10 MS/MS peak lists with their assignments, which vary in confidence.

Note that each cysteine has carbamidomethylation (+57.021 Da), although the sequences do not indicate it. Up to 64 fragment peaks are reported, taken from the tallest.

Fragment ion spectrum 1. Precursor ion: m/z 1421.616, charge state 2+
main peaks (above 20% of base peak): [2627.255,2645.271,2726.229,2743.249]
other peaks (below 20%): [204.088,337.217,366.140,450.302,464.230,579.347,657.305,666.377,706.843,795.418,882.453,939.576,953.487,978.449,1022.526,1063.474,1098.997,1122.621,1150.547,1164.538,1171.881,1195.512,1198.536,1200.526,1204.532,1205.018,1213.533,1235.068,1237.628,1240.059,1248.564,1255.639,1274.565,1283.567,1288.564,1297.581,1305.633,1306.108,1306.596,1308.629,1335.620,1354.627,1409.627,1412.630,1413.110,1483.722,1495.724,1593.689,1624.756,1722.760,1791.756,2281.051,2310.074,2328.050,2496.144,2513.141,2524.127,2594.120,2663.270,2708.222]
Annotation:
337.217  y2+ +WK(+4)
450.302  y3+ +L
579.347  y4+ +E
666.377  y5+ +S
795.418  y6+ +E
882.453  y7+ +S
953.487  y8+ +A
464.230  b4+
1335.620  b11+
1593.689  b13+ +EE
1722.760  b14+ +E
1022.526  y9-H3PO4+
1409.627  y12-H3PO4+
2281.051  y19-H3PO4+
1198.536  y20-H3PO4++
1122.621  b10-H3PO4+
1237.628  b11-H3PO4+
1495.724  b13-H3PO4+
1624.756  b14-H3PO4+
1791.756  b15-H3PO4+
1204.532  b21-H3PO4++
2594.120  b22-H3PO4+
1297.581  b22-H3PO4++
1412.630  prec-H2O++
1413.110  prec-NH3++
Assignment: K(+4)SEDS(ph)LLR(+6)NSDEEES(ph)ASESELWK(+4) [0.60]; else K(+4)SEDSLLR(+6)NS(ph)DEEES(ph)ASESELWK(+4) [0.30]
From protein: Protein FRA10AC1 (FRA10AC1, Q70Z53)

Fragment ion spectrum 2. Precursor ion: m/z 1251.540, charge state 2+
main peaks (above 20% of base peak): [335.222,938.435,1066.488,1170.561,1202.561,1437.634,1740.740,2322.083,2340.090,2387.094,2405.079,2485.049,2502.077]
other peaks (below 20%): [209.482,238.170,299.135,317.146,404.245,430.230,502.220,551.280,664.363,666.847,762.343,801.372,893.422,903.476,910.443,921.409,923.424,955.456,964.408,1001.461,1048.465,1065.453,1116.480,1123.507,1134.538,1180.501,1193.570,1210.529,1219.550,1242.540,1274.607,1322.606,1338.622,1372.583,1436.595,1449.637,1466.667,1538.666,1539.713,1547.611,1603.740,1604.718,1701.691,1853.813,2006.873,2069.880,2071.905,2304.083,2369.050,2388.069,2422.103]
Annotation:
238.170  y2+ +SK(+4)
335.222  y3+ +P
502.220  y4+ +S(ph)
762.343  y6+ +LM(ox)
964.408  y8+ +SD
1065.453  y9+ +T
1436.595  y13+
1701.691  y15+ +HQ
317.146  b3+ +STQ
430.230  b4+ +I
801.372  b7+ +ENQ
938.435  b8+ +H
1066.488  b9+ +Q
1123.507  b10+ +G
1322.606  b12+ +AQ
1437.634  b13+ +D
1538.666  b14+ +T
1740.740  b16+ +SD
1853.813  b17+ +L
404.245  y4-H3PO4+
551.280  y5-H3PO4+
664.363  y6-H3PO4+
1116.480  y10-CH4SO+
1338.622  y13-H3PO4+
1372.583  y13-CH4SO+
1466.667  y14-H3PO4+
1547.611  y14-NH3+
1603.740  y15-H3PO4+
923.424  y17-H3PO4++
299.135  b3-H2O+
921.409  b8-NH3+
1048.465  b9-H2O+
2069.880  b19-H3PO4+
910.443  a8+
1202.561  prec-H3PO4++
1242.540  prec-H2O++
2502.077  prec+
Assignment: STQIENQHQGAQDTSDLM(ox)S(ph)PSK(+4) [0.99]
From protein: Integrator complex subunit 10 (INTS10, Q9NVR2)

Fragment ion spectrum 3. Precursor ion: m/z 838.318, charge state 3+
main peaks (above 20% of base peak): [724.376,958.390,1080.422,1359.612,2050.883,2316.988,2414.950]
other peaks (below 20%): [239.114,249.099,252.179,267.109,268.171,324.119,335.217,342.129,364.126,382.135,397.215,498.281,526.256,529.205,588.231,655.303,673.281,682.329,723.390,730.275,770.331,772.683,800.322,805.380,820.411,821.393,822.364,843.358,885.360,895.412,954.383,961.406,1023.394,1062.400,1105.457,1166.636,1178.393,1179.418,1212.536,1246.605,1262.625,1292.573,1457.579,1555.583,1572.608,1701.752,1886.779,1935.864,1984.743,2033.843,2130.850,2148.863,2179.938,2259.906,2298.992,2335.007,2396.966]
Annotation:
268.171  y2+ +SR(+6)
397.215  y3+ +E
526.256  y4+ +E
655.303  y5+ +E
770.331  y6+ +D
885.360  y7+ +D
1984.743  y17+
267.109  b2+ +HE
382.135  b3+ +D
529.205  b4+ +F
730.275  b7+ +SGG
843.358  b8+ +I
958.390  b9+ +D
1105.457  b10+ +F
954.383  y8-H3PO4+
1178.393  y10-H3PO4+
1457.579  y12-H3PO4+
1572.608  y13-H3PO4+
1886.779  y17-H3PO4+
2033.843  y18-H3PO4+
2148.863  y19-H3PO4+
249.099  b2-H2O+
364.126  b3-H2O+
239.114  a2+
Assignment: HEDFSGGIDFK(+4)GS(ph)S(ph)DDEEESR(+6) [0.99]
From protein: ATPase family AAA domain-containing protein 5 (ATAD5, Q96QE3)

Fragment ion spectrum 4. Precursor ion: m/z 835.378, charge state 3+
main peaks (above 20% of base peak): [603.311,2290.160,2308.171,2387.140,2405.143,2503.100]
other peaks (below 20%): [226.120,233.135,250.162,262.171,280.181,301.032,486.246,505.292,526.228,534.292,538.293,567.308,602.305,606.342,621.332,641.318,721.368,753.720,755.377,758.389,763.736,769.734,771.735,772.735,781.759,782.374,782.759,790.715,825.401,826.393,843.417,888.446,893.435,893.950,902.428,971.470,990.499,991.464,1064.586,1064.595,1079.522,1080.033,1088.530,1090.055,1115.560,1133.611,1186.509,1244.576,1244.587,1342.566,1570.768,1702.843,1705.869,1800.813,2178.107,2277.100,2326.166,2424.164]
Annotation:
280.181  y2+ +EK(+4)
505.292  y4+ +PQ
606.342  y5+ +T
721.368  y6+ +D
1064.586  y9+ +PNK(+4)
902.428  y15++
250.162  b2+ +SR(+6)
534.292  b4+ +FH
262.171  y2-H2O+
1133.611  y10-H3PO4+
567.308  y10-H3PO4++
1705.869  y15-H3PO4+
233.135  b2-NH3+
603.311  b5-H3PO4+
888.446  b8-H3PO4+
1342.566  b11-H3PO4+
1800.813  b15-H3PO4+
Assignment: SR(+6)FHS(ph)PSTTWS(ph)PNK(+4)DTPQEK(+4) [0.95]
From protein: Protein SCAF11 (SCAF11, Q99590)

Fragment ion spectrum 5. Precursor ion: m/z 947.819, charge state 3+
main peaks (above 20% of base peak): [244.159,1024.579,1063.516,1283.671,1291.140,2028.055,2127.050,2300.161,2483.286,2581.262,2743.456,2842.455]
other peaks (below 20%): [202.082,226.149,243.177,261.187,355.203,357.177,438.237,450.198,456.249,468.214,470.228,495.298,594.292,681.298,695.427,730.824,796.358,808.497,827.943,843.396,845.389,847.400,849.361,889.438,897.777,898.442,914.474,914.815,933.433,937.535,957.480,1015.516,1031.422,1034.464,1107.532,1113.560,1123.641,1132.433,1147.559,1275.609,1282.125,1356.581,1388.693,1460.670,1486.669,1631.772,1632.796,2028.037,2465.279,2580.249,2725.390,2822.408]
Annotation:
355.203  y3+ +SSR(+6)
470.228  y4+ +D
1132.433  y9+
1486.669  y12+ +LQL
1063.516  y19++
2581.262  y24+
1291.140  y24++
261.187  b2+ +K(+4)Q
796.358  y7-H3PO4+
1034.464  y9-H3PO4+
1147.559  y10-H3PO4+
1275.609  y11-H3PO4+
1388.693  y12-H3PO4+
2028.037  y19-H3PO4+
2483.286  y24-H3PO4+
1282.125  y24-H2O++
243.177  b2-H2O+
244.159  b2-NH3+
1113.560  b21-NH3++
357.177  int. PTGT
456.249  int. PTGTV
Assignment: K(+4)QPTGTVPLSVTAALQLTHS(ph)QEDSSR(+6) [0.90]
From protein: Polyhomeotic-like protein 2 (PHC2, Q8IXK0)

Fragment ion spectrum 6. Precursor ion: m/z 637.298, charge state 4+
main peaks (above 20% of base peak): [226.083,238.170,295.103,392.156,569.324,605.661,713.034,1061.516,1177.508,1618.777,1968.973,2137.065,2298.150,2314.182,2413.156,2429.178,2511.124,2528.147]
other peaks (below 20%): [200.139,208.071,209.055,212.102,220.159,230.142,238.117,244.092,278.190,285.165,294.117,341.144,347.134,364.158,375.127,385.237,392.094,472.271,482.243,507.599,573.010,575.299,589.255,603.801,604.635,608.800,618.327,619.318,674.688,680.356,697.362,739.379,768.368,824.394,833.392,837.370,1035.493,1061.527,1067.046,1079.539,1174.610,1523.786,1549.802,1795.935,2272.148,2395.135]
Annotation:
238.170  y2+ +SK(+4)
385.237  y3+ +F
472.271  y4+ +S
569.324  y5+ +P
285.165  y5++
837.370  y7+ +TS(ph)
1177.508  y10+ +PNE
589.255  y10++
833.392  y14++
1968.973  y17+ +GNK(+4)
2137.065  y19+ +PA
713.034  y19+++
220.159  y2-H2O+
1079.539  y10-H3PO4+
824.394  y14-H2O++
226.083  b2-NH3+
392.094  b3-H2O+
341.144  int. PNE
Assignment: QNS(ph)PAGNK(+4)ENIK(+4)PNETS(ph)PSFSK(+4) [0.65]; else QNS(ph)PAGNK(+4)ENIK(+4)PNET(ph)SPSFSK(+4) [0.25]
From protein: Ataxin-2 (ATXN2, Q99700)

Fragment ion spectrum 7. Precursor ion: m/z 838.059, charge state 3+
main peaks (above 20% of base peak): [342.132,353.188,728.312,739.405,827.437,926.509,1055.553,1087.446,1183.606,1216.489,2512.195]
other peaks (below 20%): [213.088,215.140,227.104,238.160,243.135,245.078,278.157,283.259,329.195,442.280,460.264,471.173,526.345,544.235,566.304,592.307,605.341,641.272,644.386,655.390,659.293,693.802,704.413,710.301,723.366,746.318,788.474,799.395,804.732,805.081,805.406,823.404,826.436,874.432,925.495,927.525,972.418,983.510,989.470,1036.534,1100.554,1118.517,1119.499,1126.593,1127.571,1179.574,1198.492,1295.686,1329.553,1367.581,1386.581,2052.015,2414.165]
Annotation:
283.259  y2+ +K(+4)K(+4)
526.345  y5+ +AGD
655.390  y6+ +E
827.437  y8+ +GD
926.509  y9+ +V
1055.553  y10+ +E
1126.593  y11+ +A
1183.606  y12+ +G
592.307  y12++
278.157  b2+ +R(+6)D
659.293  b5+ +S(ph)LT
746.318  b6+ +S
972.418  b8+ +PE
1087.446  b9+ +D
1216.489  b10+ +E
1386.581  b12+ +LG
693.802  b12++
460.264  b4-H3PO4+
641.272  b5-H2O+
728.312  b6-H2O+
874.432  b8-H3PO4+
989.470  b9-H3PO4+
1118.517  b10-H3PO4+
1198.492  b10-H2O+
805.406  prec-H3PO4+++
215.140  int. LT
227.104  int. PE
243.135  int. EL
245.078  int. ED
342.132  int. PED
471.173  int. PEDE
Assignment: R(+6)DS(ph)LTSPEDELGAEVGDEAGDK(+4)K(+4) [0.98]
From protein: Protein FAM171A2 (FAM171A2, A8MVW0)

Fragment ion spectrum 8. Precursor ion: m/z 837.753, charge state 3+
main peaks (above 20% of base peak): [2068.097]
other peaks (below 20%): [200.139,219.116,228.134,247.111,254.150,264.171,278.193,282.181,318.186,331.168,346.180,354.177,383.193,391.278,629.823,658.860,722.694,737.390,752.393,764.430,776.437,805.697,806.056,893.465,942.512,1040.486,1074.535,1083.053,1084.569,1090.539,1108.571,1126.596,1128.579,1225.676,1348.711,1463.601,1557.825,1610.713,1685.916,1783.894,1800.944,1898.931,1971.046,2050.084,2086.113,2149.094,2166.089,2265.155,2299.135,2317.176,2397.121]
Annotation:
278.193  y2+ +PR(+6)
391.278  y3+ +L
776.437  y6+ +QQE
1040.486  y8+ +PS(ph)
1783.894  y15+
1898.931  y16+ +D
2166.089  y19+ +PGL
722.694  y19+++
2265.155  y20+ +V
247.111  b2+ +M(ox)V
346.180  b3+ +V
942.512  y8-H3PO4+
658.860  y11-H3PO4++
1685.916  y15-H3PO4+
1800.944  y16-H3PO4+
1971.046  y18-H3PO4+
2068.097  y19-H3PO4+
1074.535  y19-H2O++
282.181  b3-CH4SO+
219.116  a2+
318.186  a3+
254.150  int. VPG
383.193  int. PGLD
Assignment: M(ox)VVPGLDGAQIPR(+6)DPS(ph)QQELPR(+6) [0.99]
From protein: Fatty acid synthase (FASN, P49327)

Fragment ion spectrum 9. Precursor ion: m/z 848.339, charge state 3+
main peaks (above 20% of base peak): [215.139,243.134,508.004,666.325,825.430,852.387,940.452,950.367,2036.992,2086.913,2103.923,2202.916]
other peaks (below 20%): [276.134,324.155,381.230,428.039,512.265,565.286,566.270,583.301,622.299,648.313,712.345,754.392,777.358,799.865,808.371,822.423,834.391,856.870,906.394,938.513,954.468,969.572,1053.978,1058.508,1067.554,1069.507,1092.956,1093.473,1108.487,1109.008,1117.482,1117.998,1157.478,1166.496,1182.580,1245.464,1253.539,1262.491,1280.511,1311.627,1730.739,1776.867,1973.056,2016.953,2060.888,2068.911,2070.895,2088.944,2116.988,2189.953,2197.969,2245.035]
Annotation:
381.230  y3+ +TEK(+4)
950.367  y8+
243.134  b2+ +IE
754.392  b6+
825.430  b7+ +A
938.513  b8+ +L
1067.554  b9+ +E
1182.580  b10+ +D
1311.627  b11+ +E
666.325  y6-H3PO4+
852.387  y8-H3PO4+
2202.916  y19-H3PO4+
215.139  a2+
512.265  int. FQVH
Assignment: IEFQVHALEDES(ph)DGETS(ph)DTEK(+4) [0.80]; else IEFQVHALEDES(ph)DGET(ph)SDTEK(+4) [0.15]
From protein: Zinc finger protein 106 (ZNF106, Q9H2Y7)

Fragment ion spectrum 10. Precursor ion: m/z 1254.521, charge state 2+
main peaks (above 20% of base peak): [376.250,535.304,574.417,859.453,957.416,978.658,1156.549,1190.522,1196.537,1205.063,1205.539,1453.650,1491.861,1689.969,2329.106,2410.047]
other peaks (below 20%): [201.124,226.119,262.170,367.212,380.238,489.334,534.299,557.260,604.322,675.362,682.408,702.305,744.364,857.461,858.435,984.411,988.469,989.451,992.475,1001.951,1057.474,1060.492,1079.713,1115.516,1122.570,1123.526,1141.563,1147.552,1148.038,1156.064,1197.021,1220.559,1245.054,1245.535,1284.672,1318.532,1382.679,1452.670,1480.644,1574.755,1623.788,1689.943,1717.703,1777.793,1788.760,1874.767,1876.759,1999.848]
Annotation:
367.212  y3+ +SEK(+4)
535.304  y5+ +PA
702.305  y6+ +S(ph)
957.416  y9+ +PSA
1318.532  y12+ +PPS(ph)
1480.644  y13+ +R(+6)
1190.522  b9+
262.170  y2-H2O+
604.322  y6-H3PO4+
675.362  y7-H3PO4+
859.453  y9-H3PO4+
1220.559  y12-H3PO4+
1382.679  y13-H3PO4+
1453.650  b12-H3PO4+
1717.703  b14-H2O+
1788.760  b15-H2O+
1205.539  prec-H3PO4++
1245.535  prec-H2O++
Assignment: SSEFEDFWR(+6)PPS(ph)PSAS(ph)PASEK(+4) [0.85]
From protein: Zinc finger protein Gfi-1 (GFI1, Q99684)

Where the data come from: The sample was obtained from Homo sapiens. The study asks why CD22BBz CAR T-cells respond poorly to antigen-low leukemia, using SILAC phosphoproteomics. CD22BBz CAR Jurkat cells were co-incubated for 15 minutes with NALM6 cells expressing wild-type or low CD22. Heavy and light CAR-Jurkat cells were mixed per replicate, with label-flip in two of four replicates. Enzyme: trypsin. What were the spectra measured on? Q Exactive HF-X. Fragment peaks have been charge-reduced to 1+ wherever their charge could be determined.